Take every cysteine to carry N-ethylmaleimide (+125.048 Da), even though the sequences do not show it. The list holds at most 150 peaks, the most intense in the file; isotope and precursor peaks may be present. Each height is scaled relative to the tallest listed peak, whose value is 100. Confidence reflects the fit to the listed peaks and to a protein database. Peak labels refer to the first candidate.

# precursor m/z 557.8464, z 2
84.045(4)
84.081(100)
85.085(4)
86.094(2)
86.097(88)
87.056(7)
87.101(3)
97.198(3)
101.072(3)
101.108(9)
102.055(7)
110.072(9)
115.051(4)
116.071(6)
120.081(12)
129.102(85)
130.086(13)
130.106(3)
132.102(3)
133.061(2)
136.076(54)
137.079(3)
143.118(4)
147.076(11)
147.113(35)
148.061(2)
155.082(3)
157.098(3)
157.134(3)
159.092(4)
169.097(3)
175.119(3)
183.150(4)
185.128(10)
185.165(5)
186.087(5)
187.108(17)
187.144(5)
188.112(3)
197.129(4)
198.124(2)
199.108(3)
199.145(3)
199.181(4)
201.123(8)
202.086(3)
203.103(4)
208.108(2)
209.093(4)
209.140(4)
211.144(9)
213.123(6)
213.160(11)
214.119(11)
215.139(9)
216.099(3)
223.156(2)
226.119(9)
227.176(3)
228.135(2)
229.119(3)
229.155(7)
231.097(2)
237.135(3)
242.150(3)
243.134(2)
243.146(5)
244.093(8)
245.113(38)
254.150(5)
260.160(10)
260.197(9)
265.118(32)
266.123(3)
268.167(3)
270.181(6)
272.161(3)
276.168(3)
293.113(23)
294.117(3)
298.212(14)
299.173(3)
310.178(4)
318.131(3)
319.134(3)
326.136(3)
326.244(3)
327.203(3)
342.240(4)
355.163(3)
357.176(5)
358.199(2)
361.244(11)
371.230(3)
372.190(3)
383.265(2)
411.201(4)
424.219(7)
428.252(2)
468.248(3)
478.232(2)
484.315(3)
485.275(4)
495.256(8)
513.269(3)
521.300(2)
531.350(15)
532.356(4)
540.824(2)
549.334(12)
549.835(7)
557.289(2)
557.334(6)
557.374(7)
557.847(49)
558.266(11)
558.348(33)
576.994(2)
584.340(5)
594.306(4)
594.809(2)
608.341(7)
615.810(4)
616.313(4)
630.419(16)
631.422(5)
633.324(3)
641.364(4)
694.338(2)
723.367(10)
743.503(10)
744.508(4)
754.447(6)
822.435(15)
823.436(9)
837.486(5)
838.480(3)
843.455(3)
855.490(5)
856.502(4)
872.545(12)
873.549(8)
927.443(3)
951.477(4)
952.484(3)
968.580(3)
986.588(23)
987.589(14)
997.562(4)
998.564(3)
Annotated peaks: imm K-17 = 84.081; imm L/I = 86.097; y1-18 = 129.102; prec^2+ = 557.847; y1 = 147.113; prec^2+ isotope = 558.348; y9 = 986.588; y6 = 630.419; y5 = 531.350; y9 isotope = 987.589; y1-17 = 130.086; y8 = 872.545; prec-17^2+ = 549.334; y3 = 361.244; y7 = 743.503; y2 = 260.197; b2-17 = 226.119; a1 = 101.108; y8 isotope = 873.549; prec-17^2+ isotope = 549.835; imm E = 102.055; imm N = 87.056; b7 = 754.447; int. IVG = 270.181; y6 isotope = 631.422; int. NEI = 357.176; b8 = 855.490; b2 = 243.146; b5 = 584.340; b8-18 = 837.486; int. GIT-18 = 254.150; y7 isotope = 744.508; b6 = 641.364; b4 = 485.275; y5 isotope = 532.356; imm K-17 isotope = 85.085; imm E-18 = 84.045; b3-17 = 355.163; b3 = 372.190; int. VGIT = 371.230; b4-17 = 468.248; b9 = 968.580; int. GIT = 272.161; y1-18 isotope = 130.106; imm L/I isotope = 87.101; int. IVGI = 383.265; b8^2+ = 428.252
Best match: KNEIVGITIK (high, 99%)
PTMs: none; Formula: C50H91N13O15; Monoisotopic mass: 1113.6758 Da; Error: +2.2 ppm; Explained intensity: 52%; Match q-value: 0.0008; Protein: 3-ketoacyl-CoA thiolase, mitochondrial (acaa-2, O45552); Position in protein: 199-208; Species: Caenorhabditis elegans; Cleavage: one end was not made by the enzyme; Order not fixed by the main ion series: none

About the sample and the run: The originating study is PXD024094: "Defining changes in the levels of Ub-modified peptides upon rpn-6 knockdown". Derived from Caenorhabditis elegans. Cleavage enzyme: trypsin. The measurements used Q Exactive HF as the mass spectrometer and HCD for fragmentation.